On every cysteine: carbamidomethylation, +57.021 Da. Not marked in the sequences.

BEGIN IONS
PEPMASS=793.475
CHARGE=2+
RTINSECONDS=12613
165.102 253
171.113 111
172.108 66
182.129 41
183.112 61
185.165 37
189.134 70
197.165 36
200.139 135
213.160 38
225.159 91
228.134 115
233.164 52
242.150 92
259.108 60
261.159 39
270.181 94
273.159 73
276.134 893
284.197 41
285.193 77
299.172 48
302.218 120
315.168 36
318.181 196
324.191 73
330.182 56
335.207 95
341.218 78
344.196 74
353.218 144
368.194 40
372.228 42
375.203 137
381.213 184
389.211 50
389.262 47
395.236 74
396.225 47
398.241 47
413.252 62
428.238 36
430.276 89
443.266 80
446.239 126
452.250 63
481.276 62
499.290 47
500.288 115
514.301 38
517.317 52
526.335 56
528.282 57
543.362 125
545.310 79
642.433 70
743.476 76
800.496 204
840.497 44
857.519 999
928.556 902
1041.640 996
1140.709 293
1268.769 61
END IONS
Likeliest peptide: GLFQVLAGGTVLQLR[Methyl]
Conf.: high
PTMs: methylation on R15
Calculated monoisotopic mass: 1584.9352 Da
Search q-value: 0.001
Taxon: Mus musculus
Precursor neutral mass: 1584.935 Da
Fragment annotation: {"y8": 857.519, "y10": 1041.640, "y9": 928.556, "internal FQ": 276.134, "y11": 1140.709, "y7": 800.496, "b3": 318.181, "internal FQV": 375.203, "internal QV-CO": 200.139, "b4": 446.239, "y4": 543.362, "y2": 302.218, "internal QV": 228.134, "b2": 171.113, "internal LQ": 242.150, "y3": 430.276, "b5": 545.310, "internal QVL": 341.218, "y2-NH3": 285.193, "y6": 743.476, "y1": 189.134, "y5": 642.433, "y1-NH3": 172.108, "y3-NH3": 413.252, "y12": 1268.769, "b5-NH3": 528.282, "y4-NH3": 526.335, "internal LF-CO": 233.164, "internal LAGG": 299.172, "y8-NH3": 840.497, "internal VLA": 284.197, "internal LF": 261.159, "internal VL": 213.160, "internal VL-CO": 185.165, "internal GGTV": 315.168}

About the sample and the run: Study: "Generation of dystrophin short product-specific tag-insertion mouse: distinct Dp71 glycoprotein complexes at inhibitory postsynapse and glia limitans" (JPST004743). Origin (species): Mus musculus. For digestion, trypsin was used. Instrument used: Q Exactive. Fragmentation used: HCD.